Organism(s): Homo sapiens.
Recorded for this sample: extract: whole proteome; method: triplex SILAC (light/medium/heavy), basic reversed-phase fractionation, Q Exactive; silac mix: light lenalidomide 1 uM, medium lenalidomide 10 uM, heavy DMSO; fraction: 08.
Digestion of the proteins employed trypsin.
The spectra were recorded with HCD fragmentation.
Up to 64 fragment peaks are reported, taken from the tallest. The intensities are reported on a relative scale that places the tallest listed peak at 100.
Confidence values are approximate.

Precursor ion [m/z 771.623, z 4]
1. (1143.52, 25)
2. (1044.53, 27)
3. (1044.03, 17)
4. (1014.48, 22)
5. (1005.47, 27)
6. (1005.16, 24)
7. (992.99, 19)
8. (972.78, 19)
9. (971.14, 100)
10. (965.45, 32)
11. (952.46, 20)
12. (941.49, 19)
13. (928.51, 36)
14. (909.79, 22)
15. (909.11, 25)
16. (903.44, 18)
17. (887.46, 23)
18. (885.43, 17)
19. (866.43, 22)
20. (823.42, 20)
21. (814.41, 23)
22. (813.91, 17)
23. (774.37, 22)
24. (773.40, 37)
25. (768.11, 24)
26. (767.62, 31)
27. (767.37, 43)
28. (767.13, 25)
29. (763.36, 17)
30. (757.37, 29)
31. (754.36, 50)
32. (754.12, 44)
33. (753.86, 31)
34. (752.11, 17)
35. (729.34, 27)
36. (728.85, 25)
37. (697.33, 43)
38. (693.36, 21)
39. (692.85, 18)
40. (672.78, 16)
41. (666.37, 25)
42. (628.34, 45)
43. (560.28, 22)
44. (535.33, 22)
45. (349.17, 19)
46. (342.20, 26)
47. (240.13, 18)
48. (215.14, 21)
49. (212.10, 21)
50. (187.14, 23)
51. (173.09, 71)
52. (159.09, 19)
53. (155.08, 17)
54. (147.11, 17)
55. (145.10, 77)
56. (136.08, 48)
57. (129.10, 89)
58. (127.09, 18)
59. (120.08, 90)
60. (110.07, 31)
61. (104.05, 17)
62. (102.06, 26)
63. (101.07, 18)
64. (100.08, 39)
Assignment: ATGEEEQRQADELLEKIESMVHQNGNK, 90%
Calculated mass: 3082.4626 Da
Bond coverage: 13 of 26
From protein: GTPase IMAP family member 8 (GIMAP8, Q8ND71)
Location: 403-429
Organism: Homo sapiens
Stretches of unproven order: G3-E4, E5-E12, K16-I17, S19-M20, Q23-N26
Marked peaks: 971.14 (y25^3); 129.10 (y1-H2O); 145.10 (a2); 173.09 (b2); 754.12 (y26^4 M+1); 697.33 (y6); 767.37 (precursor-NH3^4); 767.62 (precursor-NH3^4 M+1); 753.86 (y26^4); 110.07 (immonium H); 757.37 (y13^2); 102.06 (immonium E); 909.11 (y23^3); 1143.52 (y10); 767.13 (precursor-H2O^4); 814.41 (y14^2 M+1); 560.28 (y5); 1014.48 (y9); 212.10 (b3-H2O); 693.36 (y12^2 M+1); 349.17 (y6^2); 692.85 (y12^2); 101.07 (immonium Q); 813.91 (y14^2); 763.36 (b20^3); 155.08 (b2-H2O); 104.05 (immonium M); 147.11 (y1); 672.78 (b12^2)